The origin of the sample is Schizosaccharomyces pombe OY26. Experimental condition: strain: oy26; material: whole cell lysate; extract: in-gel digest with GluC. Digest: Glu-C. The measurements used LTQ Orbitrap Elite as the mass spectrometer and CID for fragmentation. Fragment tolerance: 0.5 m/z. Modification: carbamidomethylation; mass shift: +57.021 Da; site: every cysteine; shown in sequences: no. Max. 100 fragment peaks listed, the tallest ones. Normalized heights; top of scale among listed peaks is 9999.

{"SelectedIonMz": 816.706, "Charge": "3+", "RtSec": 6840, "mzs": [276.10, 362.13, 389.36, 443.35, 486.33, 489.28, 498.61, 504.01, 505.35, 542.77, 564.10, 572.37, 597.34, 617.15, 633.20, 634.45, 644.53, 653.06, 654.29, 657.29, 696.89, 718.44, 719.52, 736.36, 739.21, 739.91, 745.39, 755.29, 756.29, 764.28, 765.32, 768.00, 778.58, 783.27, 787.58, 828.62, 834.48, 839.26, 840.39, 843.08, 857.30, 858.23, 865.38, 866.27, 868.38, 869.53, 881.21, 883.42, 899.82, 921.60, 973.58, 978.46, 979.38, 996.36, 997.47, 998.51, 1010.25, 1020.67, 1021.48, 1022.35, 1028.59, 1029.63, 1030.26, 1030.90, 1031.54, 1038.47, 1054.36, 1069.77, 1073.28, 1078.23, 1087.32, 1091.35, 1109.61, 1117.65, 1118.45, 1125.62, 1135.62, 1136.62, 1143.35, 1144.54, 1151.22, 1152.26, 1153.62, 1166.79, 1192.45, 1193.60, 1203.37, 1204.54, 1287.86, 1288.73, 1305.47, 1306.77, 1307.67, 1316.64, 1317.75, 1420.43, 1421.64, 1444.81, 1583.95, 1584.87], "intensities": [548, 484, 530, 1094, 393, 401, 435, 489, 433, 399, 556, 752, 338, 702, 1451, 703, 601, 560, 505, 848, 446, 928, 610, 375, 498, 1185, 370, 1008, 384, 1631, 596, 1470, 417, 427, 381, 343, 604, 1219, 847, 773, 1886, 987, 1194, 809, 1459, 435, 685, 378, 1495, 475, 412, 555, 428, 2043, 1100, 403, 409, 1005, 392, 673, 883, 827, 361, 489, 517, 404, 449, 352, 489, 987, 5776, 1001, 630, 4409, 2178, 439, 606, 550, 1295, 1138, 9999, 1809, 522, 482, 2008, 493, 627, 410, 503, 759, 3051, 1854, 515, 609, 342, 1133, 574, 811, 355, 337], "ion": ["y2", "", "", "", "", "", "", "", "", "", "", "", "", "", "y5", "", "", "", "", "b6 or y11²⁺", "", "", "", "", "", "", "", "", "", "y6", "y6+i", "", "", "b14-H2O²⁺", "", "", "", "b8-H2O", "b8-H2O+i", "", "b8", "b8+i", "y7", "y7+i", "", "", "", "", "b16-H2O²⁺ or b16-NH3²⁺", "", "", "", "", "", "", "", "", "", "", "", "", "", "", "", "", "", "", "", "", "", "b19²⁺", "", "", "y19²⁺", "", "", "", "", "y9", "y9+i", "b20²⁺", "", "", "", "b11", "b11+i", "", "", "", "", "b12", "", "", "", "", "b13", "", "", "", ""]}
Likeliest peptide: LTPTEDSIYDGIDYTMEDLKE
Conf.: near certain
PTMs: none
Formula: C106H162N22O42S
Calculated mass: 2447.0938 Da
Explained intensity: 46%
Cleavages seen: 10 of 20
Protein: Cys-Gly metallodipeptidase dug1 (dug1, Q9P6I2)